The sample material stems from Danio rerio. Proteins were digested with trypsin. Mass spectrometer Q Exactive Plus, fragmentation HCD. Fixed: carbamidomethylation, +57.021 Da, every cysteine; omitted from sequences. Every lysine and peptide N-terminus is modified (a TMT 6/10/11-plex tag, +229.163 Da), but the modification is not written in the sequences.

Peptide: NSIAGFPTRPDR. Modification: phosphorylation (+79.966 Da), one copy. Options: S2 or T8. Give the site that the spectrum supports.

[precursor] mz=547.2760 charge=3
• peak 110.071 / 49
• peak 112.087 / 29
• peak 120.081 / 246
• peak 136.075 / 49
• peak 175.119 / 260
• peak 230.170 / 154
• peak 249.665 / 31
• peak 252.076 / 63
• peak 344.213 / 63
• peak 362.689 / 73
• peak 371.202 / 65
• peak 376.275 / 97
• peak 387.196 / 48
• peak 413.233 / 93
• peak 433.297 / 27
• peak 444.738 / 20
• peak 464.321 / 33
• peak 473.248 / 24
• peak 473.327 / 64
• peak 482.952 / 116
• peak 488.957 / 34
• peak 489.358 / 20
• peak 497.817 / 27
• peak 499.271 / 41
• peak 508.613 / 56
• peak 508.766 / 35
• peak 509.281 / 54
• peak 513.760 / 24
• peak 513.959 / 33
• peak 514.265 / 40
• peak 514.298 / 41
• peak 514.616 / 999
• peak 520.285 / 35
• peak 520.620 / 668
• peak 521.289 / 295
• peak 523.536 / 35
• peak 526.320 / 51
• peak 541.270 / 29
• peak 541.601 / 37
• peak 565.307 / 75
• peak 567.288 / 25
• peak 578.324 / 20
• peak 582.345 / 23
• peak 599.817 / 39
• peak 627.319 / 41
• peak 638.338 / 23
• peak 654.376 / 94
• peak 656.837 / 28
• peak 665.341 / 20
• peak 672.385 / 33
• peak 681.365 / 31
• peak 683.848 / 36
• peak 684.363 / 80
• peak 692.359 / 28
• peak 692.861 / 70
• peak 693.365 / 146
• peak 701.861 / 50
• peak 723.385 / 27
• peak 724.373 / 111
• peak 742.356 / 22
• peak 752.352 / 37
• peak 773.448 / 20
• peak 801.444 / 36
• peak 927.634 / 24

Modification at S2 explains y6^2+ at 371.202, y10^2+ at 565.307 and b5 at 752.352; modification at T8 does not. S2 is the site: NS[+79.9663]IAGFPTRPDR.

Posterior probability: 99%
Annotated peaks:
| m/z | ion |
|---|---|
| 514.616 | precursor-H3PO4^3+ |
| 175.119 | y1 |
| 120.081 | immonium F |
| 230.170 | whole tag |
| 724.373 | y6-NH3 |
| 654.376 | b5-H3PO4 |
| 413.233 | b2-H3PO4 |
| 684.363 | b11-H3PO4^2+ |
| 565.307 | y10^2+ |
| 362.689 | y6-NH3^2+ |
| 371.202 | y6^2+ |
| 344.213 | b1 |
| 526.320 | b3-H3PO4 |
| 387.196 | y3 |
| 627.319 | b9^2+ |
| 599.817 | y11-H3PO4^2+ |
| 752.352 | b5 |
| 541.601 | precursor-NH3^3+ |
| 801.444 | b6-H3PO4 |
| 508.766 | y9^2+ |
| 541.270 | precursor-H2O^3+ |
| 112.087 | immonium R-NH3 |
| 723.385 | y6-H2O |
| 567.288 | int. PTRPD |
| 473.248 | y8^2+ |
| 444.738 | y7^2+ |
| 578.324 | b9-H3PO4^2+ |